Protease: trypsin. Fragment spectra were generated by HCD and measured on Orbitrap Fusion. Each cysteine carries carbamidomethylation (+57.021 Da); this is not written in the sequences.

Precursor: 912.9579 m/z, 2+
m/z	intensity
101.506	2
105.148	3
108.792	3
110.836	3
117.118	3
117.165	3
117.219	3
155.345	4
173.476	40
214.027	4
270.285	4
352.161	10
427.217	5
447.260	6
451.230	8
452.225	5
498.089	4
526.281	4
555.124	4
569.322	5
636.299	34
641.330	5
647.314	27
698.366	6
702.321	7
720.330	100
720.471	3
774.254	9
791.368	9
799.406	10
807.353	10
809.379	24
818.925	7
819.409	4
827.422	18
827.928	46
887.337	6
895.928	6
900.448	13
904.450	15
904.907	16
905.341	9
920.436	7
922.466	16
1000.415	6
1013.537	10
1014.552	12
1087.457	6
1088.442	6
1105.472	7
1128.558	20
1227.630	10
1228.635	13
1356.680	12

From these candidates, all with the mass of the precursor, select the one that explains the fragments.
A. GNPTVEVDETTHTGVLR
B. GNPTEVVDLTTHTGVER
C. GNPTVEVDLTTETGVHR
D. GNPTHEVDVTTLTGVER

C = GNPTVEVDLTTETGVHR. Count the b and y ions that match: 5 for A, 7 for B, 9 for C and 1 for D.

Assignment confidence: 99%
Fragment matches: b4-H2O (352.161) | internal PTVE (427.217) | b5-H2O (451.230) | y5 (569.322) | y6 (698.366) | y7 (799.406) | y15-NH3²⁺ (818.925) | y15²⁺ (827.422) | y8 (900.448) | parent-NH3²⁺ (904.450) | y9 (1013.537) | y10 (1128.558) | y11 (1227.630) | y11 13C (1228.635) | y12 (1356.680)